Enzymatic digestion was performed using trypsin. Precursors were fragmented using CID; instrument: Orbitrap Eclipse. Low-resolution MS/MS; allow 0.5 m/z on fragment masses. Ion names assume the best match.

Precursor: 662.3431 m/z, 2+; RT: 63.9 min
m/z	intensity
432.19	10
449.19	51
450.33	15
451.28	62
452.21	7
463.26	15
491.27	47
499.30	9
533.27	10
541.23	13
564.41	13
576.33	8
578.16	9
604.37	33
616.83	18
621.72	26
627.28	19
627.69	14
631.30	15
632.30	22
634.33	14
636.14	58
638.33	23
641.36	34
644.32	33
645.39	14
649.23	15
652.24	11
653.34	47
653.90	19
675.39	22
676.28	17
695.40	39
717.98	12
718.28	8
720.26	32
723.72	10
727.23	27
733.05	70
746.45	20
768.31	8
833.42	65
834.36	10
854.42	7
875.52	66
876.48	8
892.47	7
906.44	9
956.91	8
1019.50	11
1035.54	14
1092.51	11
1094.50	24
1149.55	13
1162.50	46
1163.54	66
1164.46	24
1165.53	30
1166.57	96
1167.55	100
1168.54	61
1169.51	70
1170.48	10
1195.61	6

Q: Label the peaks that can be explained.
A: y4 449.19, y5 578.16, y6 649.23, y7 720.26, y8 833.42, b1 491.27, b2 604.37, b3 675.39, b4 746.45, b5 875.52, b6 1035.54, b7 1092.51, b8 1149.55, y4-NH3 432.19, y6-H2O 631.30, a1 463.26, a2 576.33, precursor-H2O(2+) 653.34, y4 isotope 450.33, y8 isotope 834.36, b5 isotope 876.48

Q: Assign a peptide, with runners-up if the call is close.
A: [TMTpro]-WLAAEC[Carbamidomethyl]GGR
Match probability: 99%

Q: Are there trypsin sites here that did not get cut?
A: It has none.